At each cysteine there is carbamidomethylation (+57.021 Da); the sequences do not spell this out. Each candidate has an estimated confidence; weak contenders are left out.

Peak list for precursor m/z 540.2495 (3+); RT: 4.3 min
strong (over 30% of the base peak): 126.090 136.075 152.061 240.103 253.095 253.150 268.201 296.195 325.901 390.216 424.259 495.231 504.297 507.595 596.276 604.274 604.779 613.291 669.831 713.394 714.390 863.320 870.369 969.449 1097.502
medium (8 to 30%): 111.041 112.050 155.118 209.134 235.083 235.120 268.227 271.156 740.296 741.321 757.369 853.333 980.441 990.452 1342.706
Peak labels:
a2	253.095
b3-98	296.195
y3	390.216
b4-98	424.259
precursor-98^3+	507.595
y10-18^2+	604.274
y10-17^2+	604.779
y10^2+	613.291
y11^2+	669.831
y7	870.369
y8	969.449
y9	1097.502
Best hit: S(ph)LIQQVNDNHQSR, probability 99%
Elemental formula: C62H104N23O26P
Error: +0.4 ppm
Share of listed intensity explained: 41%
Backbone bonds with an ion: 6 of 12
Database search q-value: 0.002
Measured neutral mass: 1617.727 Da

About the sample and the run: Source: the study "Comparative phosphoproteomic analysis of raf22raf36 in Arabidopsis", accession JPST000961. Source species: Arabidopsis thaliana. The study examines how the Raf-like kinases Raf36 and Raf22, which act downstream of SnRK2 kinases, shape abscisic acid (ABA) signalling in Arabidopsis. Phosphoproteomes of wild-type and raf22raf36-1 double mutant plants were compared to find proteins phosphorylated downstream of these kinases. Digest: trypsin. The mass spectrometer used for acquisition was TripleTOF 5600.